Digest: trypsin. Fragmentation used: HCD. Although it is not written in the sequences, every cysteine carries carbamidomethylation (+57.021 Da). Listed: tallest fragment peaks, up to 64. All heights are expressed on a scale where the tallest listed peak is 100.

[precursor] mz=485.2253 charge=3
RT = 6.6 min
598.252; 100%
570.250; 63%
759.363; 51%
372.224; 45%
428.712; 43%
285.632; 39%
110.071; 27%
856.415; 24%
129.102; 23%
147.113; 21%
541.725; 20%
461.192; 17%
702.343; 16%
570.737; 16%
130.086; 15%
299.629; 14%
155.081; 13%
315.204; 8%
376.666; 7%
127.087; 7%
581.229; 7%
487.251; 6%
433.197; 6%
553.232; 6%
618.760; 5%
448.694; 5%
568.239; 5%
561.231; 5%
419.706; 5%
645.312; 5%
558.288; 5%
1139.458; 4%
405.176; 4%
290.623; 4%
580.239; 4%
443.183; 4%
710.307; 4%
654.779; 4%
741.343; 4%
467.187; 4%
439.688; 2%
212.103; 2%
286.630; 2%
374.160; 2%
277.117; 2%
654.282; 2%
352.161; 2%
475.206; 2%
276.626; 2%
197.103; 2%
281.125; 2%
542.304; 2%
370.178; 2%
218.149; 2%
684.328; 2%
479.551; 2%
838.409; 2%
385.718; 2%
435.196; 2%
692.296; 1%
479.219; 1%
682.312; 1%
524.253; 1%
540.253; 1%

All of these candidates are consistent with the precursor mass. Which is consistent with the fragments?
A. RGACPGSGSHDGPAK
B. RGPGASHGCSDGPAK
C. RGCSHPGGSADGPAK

The answer is C, RGCSHPGGSADGPAK.

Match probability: 0.99
Assigned peaks:
110.07: immonium H
127.09: int(PG-CO)
129.10: y1-H2O
130.09: y1-NH3
147.11: y1
155.08: int(PG)
197.10: b2-NH3
212.10: int(PGG)
218.15: y2
290.62: b5-H2O 2+
299.63: b5 2+
315.20: y3
372.22: y4
374.16: b3
376.67: b7 2+
405.18: b8 2+
419.71: y10-H2O 2+
428.71: y10 2+
433.20: a4
439.69: b9-H2O 2+
443.18: b4-H2O
448.69: b9 2+
461.19: b4
475.21: b10-H2O 2+
479.22: precursor-H2O 3+
479.55: precursor-NH3 3+
487.25: y5
541.73: b11 2+
558.29: y6
561.23: b12-H2O 2+
580.24: b5-H2O
581.23: b5-NH3
598.25: b5
618.76: b13 2+
654.28: b14 2+
684.33: y8-H2O
702.34: y8
759.36: y9
838.41: y10-H2O
856.42: y10
1139.46: b12